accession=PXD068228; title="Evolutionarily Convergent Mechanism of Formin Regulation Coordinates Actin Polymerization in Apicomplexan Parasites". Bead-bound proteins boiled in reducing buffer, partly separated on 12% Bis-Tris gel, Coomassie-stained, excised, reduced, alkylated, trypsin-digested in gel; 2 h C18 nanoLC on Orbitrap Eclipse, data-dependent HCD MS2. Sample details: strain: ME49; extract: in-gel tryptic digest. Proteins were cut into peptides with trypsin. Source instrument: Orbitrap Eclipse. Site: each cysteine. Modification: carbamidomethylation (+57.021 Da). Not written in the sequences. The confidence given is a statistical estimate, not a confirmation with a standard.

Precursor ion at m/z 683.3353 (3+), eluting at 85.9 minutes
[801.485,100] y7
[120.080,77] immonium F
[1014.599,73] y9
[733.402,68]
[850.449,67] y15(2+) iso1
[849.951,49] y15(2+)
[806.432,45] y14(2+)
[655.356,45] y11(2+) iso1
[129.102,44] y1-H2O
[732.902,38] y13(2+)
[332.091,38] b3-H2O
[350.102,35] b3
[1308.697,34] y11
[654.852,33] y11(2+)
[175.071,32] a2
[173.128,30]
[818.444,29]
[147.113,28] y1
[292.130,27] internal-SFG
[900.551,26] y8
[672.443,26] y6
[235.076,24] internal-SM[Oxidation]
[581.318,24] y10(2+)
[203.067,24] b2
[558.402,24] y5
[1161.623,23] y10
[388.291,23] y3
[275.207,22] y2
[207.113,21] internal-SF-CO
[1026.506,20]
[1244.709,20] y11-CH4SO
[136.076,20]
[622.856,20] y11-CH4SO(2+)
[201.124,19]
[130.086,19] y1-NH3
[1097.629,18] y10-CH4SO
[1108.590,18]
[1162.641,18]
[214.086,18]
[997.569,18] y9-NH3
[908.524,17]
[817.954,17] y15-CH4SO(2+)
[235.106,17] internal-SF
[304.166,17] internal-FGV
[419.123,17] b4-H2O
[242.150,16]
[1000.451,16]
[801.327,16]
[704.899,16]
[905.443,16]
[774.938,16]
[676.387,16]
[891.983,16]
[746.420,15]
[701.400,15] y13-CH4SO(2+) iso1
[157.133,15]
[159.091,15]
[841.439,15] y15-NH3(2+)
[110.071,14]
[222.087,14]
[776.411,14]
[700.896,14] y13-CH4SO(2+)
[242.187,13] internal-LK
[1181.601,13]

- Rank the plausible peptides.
    DSM[Oxidation]SFGVFM[Oxidation]NVENGLLKK | near certain

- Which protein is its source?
  Rhoptry neck protein 2 (RON2, B6KV60), residues 645 to 662.

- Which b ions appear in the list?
  b2 and b3.